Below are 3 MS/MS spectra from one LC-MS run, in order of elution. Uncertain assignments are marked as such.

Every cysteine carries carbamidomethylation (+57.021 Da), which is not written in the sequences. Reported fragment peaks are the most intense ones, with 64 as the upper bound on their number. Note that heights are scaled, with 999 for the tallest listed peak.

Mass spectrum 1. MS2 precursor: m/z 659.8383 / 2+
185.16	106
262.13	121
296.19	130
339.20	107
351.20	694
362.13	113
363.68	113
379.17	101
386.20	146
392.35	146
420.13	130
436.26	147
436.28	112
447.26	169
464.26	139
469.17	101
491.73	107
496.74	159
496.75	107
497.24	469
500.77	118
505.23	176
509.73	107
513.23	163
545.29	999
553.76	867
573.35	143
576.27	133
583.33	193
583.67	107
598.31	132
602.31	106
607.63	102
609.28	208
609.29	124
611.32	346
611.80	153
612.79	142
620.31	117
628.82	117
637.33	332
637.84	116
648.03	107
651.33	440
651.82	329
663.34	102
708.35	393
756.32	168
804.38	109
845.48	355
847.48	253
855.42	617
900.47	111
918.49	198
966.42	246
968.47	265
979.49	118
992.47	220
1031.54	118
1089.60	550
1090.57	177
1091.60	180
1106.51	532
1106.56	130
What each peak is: none made
Candidate sequences: unassigned
Precursor neutral mass: 1317.662 Da

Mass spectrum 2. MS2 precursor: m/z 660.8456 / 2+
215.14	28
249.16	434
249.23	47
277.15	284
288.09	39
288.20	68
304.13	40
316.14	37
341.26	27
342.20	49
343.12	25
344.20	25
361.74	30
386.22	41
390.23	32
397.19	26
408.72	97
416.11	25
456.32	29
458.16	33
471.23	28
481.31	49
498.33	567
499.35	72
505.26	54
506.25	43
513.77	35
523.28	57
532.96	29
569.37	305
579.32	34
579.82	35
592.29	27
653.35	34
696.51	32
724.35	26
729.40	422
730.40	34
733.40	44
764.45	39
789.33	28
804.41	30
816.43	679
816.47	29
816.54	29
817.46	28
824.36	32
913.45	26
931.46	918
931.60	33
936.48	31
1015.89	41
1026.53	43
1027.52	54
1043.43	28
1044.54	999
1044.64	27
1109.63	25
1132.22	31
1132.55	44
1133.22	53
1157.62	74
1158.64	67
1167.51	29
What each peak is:
288.20  y2
498.33  y4
569.37  y5
729.40  y6
816.43  y7
408.72  y7++
931.46  y8
1044.54  y9
1157.62  y10
579.32  y10++
277.15  b2
390.23  b3
505.26  b4
592.29  b5
481.31  y4-NH3
913.45  y8-H2O
1026.53  y9-H2O
1027.52  y9-NH3
513.77  y9-H2O++
249.16  a2
579.82  y10++ M+1
Candidate sequences:
1. YLLDSCAPLLR: firm
Molecular formula: C59H97N15O17S
Precursor neutral mass: 1319.677 Da

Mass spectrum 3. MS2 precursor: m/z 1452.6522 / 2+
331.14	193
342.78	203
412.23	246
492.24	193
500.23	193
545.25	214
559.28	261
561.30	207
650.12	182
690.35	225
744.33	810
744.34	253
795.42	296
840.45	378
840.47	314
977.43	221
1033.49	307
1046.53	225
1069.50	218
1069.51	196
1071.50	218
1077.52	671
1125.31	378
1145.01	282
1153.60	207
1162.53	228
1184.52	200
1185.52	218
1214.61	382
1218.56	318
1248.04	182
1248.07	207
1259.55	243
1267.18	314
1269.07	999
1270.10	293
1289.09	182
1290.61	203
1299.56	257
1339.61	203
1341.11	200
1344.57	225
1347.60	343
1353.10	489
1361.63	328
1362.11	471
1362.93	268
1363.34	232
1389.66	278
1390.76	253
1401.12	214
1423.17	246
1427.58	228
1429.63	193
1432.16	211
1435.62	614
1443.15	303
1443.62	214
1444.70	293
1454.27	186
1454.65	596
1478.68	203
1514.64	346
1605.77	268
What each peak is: none made
Candidate sequences: unknown
Precursor neutral mass: 2903.290 Da

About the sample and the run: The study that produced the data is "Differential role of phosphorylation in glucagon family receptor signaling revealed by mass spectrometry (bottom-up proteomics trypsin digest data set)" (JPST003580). Species: Homo sapiens. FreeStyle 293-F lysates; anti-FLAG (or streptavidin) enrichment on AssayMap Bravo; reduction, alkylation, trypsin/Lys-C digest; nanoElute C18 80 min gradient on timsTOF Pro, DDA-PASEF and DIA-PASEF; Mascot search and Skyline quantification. The proteins had been digested by trypsin.